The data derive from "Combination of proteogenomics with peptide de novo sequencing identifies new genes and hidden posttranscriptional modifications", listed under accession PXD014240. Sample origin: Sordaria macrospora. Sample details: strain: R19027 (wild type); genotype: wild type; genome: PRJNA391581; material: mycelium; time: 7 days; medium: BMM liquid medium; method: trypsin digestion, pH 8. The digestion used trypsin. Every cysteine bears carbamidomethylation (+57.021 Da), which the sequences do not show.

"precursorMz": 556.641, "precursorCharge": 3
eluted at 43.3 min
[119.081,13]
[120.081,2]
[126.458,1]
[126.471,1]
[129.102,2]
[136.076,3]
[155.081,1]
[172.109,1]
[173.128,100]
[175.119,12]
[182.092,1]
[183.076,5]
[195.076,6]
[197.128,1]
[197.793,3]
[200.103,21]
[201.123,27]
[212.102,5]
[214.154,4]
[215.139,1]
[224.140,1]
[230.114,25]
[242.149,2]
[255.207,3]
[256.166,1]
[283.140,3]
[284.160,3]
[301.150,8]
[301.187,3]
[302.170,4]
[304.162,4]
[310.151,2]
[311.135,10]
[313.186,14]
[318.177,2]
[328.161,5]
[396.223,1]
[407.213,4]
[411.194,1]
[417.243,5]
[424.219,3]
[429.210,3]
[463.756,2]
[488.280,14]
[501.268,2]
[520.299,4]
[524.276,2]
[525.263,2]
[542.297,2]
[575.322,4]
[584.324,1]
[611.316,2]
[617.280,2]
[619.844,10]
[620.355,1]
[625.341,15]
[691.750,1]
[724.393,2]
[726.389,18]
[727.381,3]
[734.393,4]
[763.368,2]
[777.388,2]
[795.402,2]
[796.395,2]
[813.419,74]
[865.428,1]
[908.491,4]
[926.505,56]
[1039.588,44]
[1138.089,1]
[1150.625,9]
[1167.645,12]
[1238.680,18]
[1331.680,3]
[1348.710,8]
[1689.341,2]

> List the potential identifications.
SLTQAQLLSTHALER
Match probability: 99%

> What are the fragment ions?
y1	175.119
y2	304.162
y3	417.243
y4	488.280
y5	625.341
y6	726.389
y7	813.419
y7 2+	407.213
y8	926.505
y8 2+	463.756
y9	1039.588
y9 2+	520.299
y10	1167.645
y10 2+	584.324
y11	1238.680
y11 2+	619.844
y13 2+	734.393
b2	201.123
b3	302.170
b5	501.268
y7-H2O	795.402
y7-NH3	796.395
y8-H2O	908.491
y10-NH3	1150.625
y10-H2O 2+	575.322
b3-H2O	284.160
b6-H2O	611.316
b7-H2O	724.393
a2	173.128
QA-CO internal	172.109
LT-H2O internal	197.128
QA internal	200.103
TQ-H2O internal	212.102
QL-CO internal	214.154
LT internal	215.139
TQ internal	230.114
QL internal	242.149
TQA-H2O internal	283.140
TQA internal	301.150
THA internal	310.151
AQL internal	313.186
QAQ internal	328.161
TQAQ internal	429.210

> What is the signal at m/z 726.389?
Assignment for m/z 726.389: y6, i.e. the last 6 residues (THALER), charge 1+.

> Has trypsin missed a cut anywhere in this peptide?
Zero.